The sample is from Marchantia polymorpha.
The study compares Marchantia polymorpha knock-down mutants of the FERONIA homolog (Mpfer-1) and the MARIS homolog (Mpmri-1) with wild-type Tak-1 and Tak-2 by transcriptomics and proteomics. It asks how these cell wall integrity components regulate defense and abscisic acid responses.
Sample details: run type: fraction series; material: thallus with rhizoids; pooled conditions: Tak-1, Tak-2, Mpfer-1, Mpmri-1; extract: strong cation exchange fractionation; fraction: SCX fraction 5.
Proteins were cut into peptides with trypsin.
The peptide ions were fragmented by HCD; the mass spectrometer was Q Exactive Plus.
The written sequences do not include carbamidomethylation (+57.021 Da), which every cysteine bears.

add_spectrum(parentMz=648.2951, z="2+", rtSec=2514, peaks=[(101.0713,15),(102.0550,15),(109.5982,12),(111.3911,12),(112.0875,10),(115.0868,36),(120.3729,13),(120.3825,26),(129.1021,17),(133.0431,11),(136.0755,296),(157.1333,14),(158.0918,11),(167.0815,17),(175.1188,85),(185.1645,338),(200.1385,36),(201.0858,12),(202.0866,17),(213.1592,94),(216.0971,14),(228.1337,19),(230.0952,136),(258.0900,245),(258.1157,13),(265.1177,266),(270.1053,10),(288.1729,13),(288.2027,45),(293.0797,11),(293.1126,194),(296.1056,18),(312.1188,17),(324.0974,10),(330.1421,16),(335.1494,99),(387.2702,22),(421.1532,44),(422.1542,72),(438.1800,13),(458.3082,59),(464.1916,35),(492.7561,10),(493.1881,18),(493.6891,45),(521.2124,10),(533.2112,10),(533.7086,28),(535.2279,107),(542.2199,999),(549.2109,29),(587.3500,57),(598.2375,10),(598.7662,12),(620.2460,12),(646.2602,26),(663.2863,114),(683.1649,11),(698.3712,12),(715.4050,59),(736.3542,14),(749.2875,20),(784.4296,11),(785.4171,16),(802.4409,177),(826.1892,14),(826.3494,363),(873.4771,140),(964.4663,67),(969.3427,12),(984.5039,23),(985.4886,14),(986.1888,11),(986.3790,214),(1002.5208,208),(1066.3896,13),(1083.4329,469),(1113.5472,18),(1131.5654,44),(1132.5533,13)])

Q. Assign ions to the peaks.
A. 175.1188 is y1, 335.1494 is y2, 464.1916 is y3, 535.2279 is y4, 663.2863 is y5, 826.3494 is y6, 986.3790 is y7, 493.6891 is y7²⁺, 1083.4329 is y8, 542.2199 is y8²⁺, 598.7662 is y9²⁺, 213.1592 is b2, 158.0918 is y1-NH3, 646.2602 is y5-NH3, 533.2112 is y8-H2O²⁺, 533.7086 is y8-NH3²⁺, 185.1645 is a2, 201.0858 is int(AE), 230.0952 is int(PC-CO), 258.0900 is int(PC), 421.1532 is int(PCY), 549.2109 is int(PCYQ), 620.2460 is int(PCYQA), 749.2875 is int(PCYQAE), 101.0713 is imm(Q), 102.0550 is imm(E), 112.0875 is imm(R-NH3), 133.0431 is imm(C(cam)), 136.0755 is imm(Y)

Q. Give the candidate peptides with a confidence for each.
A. VIPCYQAECR
Posterior probability: 99%
Looks chimeric with: YEEASQEAVLR/2 at m/z 647.82, with 288.2027 is y2, 293.1126 is b2, 387.2702 is y3, 422.1542 is b3, 458.3082 is y4, 493.1881 is b4, 587.3500 is y5, 715.4050 is y6, 802.4409 is y7, 873.4771 is y8, 1002.5208 is y9, 1131.5654 is y10